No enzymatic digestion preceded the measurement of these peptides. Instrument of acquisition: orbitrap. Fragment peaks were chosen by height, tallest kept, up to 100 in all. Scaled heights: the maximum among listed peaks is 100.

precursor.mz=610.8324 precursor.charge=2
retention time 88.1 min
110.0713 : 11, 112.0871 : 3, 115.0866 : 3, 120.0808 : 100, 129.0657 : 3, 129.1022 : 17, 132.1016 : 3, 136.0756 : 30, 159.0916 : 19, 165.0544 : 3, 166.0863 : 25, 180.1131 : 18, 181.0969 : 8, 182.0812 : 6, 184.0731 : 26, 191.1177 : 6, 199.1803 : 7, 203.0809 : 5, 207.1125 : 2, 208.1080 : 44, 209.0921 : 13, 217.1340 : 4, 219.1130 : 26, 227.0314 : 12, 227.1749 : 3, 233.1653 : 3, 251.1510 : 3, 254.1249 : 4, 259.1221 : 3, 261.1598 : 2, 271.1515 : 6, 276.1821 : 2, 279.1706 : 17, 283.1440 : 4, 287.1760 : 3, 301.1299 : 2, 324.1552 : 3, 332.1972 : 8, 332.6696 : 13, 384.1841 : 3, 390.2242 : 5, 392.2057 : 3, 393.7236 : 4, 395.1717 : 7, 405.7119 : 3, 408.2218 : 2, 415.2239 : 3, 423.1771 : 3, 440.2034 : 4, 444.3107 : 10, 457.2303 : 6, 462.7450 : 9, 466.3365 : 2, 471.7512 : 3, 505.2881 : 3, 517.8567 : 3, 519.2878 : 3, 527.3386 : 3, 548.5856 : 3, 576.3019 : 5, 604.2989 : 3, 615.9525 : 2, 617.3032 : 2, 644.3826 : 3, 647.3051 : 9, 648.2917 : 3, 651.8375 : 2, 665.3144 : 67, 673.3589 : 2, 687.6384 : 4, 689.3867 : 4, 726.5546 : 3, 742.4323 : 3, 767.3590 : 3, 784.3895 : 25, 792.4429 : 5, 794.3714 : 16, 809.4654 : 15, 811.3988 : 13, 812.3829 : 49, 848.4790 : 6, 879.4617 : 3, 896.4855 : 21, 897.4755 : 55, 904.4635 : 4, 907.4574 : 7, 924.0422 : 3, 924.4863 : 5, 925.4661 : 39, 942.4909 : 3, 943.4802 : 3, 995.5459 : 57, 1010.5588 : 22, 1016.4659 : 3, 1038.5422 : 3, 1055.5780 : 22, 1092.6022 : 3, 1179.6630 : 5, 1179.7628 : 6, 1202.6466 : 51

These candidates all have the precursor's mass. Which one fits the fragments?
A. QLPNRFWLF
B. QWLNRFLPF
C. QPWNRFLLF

(C)

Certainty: 99%
Peaks accounted for: 112.09 imm. R-NH3, 120.08 imm. F, 159.09 imm. W, 166.09 y1, 199.18 internal LL-CO, 208.11 b2-H2O, 209.09 b2-NH3, 227.17 internal LL, 261.16 y2-H2O, 271.15 internal NR, 279.17 y2, 301.13 internal WN, 332.67 b5-H2O++, 395.17 b3-NH3, 457.23 internal WNR, 462.75 b7-H2O++, 471.75 b7++, 519.29 b8-H2O++, 604.30 internal WNRF, 665.31 b5-NH3, 792.44 y6-NH3, 809.47 y6, 811.40 b6-H2O, 812.38 b6-NH3, 924.49 b7-H2O, 925.47 b7-NH3, 942.49 b7, 995.55 y7, 1038.54 b8-NH3, 1055.58 b8, 1092.60 y8